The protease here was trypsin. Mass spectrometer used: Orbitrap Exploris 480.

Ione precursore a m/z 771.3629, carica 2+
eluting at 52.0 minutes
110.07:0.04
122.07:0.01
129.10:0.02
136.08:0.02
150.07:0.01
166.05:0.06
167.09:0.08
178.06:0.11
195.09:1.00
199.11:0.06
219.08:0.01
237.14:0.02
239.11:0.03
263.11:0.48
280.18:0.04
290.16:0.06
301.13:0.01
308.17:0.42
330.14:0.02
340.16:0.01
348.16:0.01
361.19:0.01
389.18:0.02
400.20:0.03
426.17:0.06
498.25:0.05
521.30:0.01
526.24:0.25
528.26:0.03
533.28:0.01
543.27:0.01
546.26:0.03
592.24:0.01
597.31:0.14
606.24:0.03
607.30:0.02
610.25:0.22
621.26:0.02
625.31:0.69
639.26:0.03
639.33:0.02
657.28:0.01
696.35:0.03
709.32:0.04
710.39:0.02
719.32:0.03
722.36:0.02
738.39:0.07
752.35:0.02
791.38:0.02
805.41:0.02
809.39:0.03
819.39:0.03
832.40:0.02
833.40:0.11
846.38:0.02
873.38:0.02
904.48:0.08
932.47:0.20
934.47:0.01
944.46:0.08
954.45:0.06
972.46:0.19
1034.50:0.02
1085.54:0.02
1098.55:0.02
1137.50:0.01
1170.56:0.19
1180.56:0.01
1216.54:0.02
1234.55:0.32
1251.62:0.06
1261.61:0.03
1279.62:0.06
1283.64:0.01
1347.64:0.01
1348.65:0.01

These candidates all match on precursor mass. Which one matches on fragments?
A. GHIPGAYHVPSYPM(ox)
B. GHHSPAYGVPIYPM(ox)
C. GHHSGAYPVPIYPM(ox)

Option A.

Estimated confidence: confident, 99%
Peak identities: 110.07 imm H; 136.08 imm Y; 166.05 y1; 167.09 a2; 195.09 b2; 199.11 y2-64; 237.14 int HV; 263.11 y2; 280.18 a3; 290.16 b3-18; 301.13 int YH; 308.17 b3; 330.14 int PSY-18; 348.16 int PSY; 389.18 int PGAY; 400.20 int YHV; 426.17 y3; 526.24 int PGAYH; 533.28 b6; 546.26 y5-64; 592.24 y5-18; 610.25 y5; 625.31 int PGAYHV; 696.35 b7; 709.32 y6; 805.41 a8; 833.40 b8; 846.38 y7; 904.48 a9; 932.47 b9; 1098.55 b11-18; 1137.50 y10; 1170.56 y11-64; 1216.54 y11-18; 1234.55 y11; 1251.62 a12; 1261.61 b12-18; 1279.62 b12; 1283.64 y12-64; 1347.64 y12; 1348.65 y12 iso1